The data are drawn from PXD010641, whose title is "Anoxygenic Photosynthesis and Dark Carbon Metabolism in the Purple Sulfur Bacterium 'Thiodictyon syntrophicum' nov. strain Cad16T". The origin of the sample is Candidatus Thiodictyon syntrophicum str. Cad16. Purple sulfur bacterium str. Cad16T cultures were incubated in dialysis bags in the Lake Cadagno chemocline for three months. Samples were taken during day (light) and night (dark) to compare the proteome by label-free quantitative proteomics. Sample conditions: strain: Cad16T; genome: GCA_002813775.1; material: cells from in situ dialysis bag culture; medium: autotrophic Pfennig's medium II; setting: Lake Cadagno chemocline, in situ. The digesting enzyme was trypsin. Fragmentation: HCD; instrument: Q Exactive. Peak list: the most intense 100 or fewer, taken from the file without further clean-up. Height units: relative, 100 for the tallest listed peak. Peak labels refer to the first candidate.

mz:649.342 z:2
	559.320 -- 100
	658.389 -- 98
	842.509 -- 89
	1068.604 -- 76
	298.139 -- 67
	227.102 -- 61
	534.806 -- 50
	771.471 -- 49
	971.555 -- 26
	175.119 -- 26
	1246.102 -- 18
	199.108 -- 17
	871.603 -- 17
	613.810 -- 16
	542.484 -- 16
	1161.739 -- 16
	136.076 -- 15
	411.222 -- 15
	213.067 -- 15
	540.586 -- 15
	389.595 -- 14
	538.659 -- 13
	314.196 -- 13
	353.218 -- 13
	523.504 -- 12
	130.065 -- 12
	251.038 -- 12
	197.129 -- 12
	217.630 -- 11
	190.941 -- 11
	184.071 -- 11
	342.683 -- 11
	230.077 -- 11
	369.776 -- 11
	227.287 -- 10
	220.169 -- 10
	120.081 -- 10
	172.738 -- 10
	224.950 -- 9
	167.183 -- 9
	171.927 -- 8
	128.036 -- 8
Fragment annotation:
y_1 +R: 175.12
y_5: 559.32
y_6 +V: 658.39
y_7 +L: 771.47
y_8 +A: 842.51
y_9 +E: 971.56
y_10 +P: 1068.60
y_10++: 534.81
b_2 +ND: 230.08
internal PE-CO: 199.11
internal PE: 227.10
internal PEA: 298.14
internal PEAL: 411.22
Rank 1: NDPEALVAALER
Confidence in the match: 0.99
Close rivals: none
Chemical formula: C55H92N16O20
Cleavages seen: 7 of 11
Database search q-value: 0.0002
Protein: Ancillary SecYEG translocon subunit/Cell division coordinator CpoB TPR domain-containing protein (THSYN_01920, A0A2K8U2M4)
Order taken from the database: N1-D2, A8-E11